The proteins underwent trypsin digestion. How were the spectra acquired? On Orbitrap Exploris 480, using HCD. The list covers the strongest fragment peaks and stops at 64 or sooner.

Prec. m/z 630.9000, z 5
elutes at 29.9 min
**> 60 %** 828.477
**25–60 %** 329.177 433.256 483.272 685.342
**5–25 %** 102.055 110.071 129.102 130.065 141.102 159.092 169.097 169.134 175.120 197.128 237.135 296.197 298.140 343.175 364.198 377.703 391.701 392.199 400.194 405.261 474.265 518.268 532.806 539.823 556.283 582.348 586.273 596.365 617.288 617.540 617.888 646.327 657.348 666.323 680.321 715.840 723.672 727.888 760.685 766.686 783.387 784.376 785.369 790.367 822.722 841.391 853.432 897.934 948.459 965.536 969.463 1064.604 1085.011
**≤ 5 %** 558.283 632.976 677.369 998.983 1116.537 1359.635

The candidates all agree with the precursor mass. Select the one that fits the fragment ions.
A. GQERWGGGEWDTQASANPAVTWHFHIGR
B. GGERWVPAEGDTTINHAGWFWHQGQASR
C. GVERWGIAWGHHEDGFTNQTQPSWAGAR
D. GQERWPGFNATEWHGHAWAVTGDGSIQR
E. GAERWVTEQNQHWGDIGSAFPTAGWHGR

Pick B, GGERWVPAEGDTTINHAGWFWHQGQASR.

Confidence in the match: high, 99%
Identified fragments: {"b6": 685.342, "imm. H": 110.071, "a6": 657.348, "y6": 646.327, "y13++": 784.376, "y7": 783.387, "y19+++": 723.672, "y5": 518.268, "int(PA)": 169.097, "int(PA-CO)": 141.102, "b5": 586.273, "y22+++": 822.722, "int(VP)": 197.128, "y14++": 841.391, "y7++": 392.199, "y20+++": 766.686, "y12++": 715.840, "y11++": 680.321, "b8": 853.432, "imm. W": 159.092, "y21+++": 790.367, "y19++": 1085.011, "int(PAE)": 298.140, "y17+++": 666.323, "y8": 969.463, "b7++": 391.701, "b4": 400.194, "y15++": 897.934, "int(VP-CO)": 169.134, "imm. E": 102.055, "y1": 175.120, "y16++": 948.459, "b6++": 343.175, "y17++": 998.983, "y11": 1359.635, "a5": 558.283, "y9": 1116.537}